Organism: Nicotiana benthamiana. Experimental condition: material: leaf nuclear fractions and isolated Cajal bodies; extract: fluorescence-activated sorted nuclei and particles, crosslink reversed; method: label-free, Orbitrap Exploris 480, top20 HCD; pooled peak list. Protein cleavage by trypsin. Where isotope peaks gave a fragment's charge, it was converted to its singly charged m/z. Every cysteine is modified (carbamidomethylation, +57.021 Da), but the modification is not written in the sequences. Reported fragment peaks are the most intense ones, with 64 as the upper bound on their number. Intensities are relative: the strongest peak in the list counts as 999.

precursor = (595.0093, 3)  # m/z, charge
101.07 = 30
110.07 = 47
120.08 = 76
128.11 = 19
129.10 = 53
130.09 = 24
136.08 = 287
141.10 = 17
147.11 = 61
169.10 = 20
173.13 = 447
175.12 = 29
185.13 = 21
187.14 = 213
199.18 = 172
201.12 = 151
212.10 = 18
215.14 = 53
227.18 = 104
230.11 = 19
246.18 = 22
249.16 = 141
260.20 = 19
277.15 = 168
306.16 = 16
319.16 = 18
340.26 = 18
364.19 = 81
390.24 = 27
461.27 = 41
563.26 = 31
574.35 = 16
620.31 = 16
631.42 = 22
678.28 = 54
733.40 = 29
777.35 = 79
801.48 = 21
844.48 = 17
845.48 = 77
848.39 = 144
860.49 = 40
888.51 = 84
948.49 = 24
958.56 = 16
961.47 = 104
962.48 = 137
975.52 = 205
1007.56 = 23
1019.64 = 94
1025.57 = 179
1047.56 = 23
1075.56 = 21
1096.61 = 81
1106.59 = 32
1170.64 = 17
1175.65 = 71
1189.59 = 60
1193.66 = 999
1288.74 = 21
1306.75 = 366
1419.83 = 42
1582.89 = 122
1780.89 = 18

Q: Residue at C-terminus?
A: Residue: lysine (K).

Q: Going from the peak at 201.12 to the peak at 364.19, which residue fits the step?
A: The gap equals 163.07 and corresponds to tyrosine (Y), which has a residue mass of 163.06.

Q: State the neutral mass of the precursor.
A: M = (m/z − 1.00728) × 3 = 1782.006 Da.

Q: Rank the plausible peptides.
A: SLYIIPAHSNLISQVK, high, 99%

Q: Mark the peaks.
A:
  147.11 y1
  246.18 y2
  461.27 y4
  574.35 y5
  801.48 y7
  888.51 y8
  1025.57 y9
  1096.61 y10
  1193.66 y11
  1306.75 y12
  1419.83 y13
  1582.89 y14
  201.12 b2
  364.19 b3
  129.10 y1-18
  130.09 y1-17
  1007.56 y9-18
  1175.65 y11-18
  1288.74 y12-18
  173.13 a2
  141.10 int. PA-28
  169.10 int. PA
  199.18 int. II-28
  227.18 int. II
  249.16 int. LY-28
  277.15 int. LY
  306.16 int. PAH
  390.24 int. LYI
  620.31 int. PAHSNL
  101.07 Imm-Q
  110.07 Imm-H
  136.08 Imm-Y

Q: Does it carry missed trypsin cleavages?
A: Missed sites: 0.

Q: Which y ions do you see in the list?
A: y1, y2, y4, y5, y7, y8, y9, y10, y11, y12, y13 and y14.

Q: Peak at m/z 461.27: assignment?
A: The identity of the m/z 461.27 peak is y4: the last 4 residues (SQVK), charge 1+.

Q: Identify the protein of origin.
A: U4/U6 small nuclear ribonucleoprotein PRP4-like protein (LOC104233160, A0A1U7XEB7, Nicotiana sylvestris), residues 484 to 499 (shared; other genes: 1).